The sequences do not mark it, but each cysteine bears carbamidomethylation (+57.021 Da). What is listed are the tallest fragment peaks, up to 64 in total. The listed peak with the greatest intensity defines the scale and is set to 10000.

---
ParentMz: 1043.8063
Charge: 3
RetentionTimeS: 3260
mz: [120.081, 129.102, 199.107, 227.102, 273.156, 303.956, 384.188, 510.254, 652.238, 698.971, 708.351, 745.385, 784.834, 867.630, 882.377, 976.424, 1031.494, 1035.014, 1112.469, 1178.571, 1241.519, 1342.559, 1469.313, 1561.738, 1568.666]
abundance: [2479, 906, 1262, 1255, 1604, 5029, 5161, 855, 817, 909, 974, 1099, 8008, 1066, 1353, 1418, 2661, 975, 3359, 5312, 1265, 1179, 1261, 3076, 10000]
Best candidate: TGSSTKPAVSDFPTGQPETETEADADAYEK
Est. probability: 90%
Close rivals: none
Share of listed intensity explained: 80%; Neutral mass: 3128.397 Da; Order not fixed by the main ion series: T1-D11, P13-Q16, P17-E18, T21-E22, A23-D26, A27-K30
Ion assignments: 510.254 [y4+], 882.377 [y8+], 1112.469 [y10+], 1241.519 [y11+], 1342.559 [y12+], 1568.666 [y14+], 784.834 [y14++], 976.424 [y18++], 1031.494 [b11+], 1178.571 [b12+], 1561.738 [b16+], 129.102 [y1-H2O+], 708.351 [b15-H2O++], 199.107 [int. PT], 227.102 [int. PE], 384.188 [int. PTGQ], 120.081 [imm. F]

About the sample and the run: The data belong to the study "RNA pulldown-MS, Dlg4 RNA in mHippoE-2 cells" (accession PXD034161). The sample was taken from Mus musculus. Sample conditions: strain: mHippoE-2; material: hippocampal cell line lysate; extract: RNA pulldown, streptavidin-agarose, biotin elution. Protein cleavage by trypsin. Measurements were performed with Q Exactive HF as the instrument.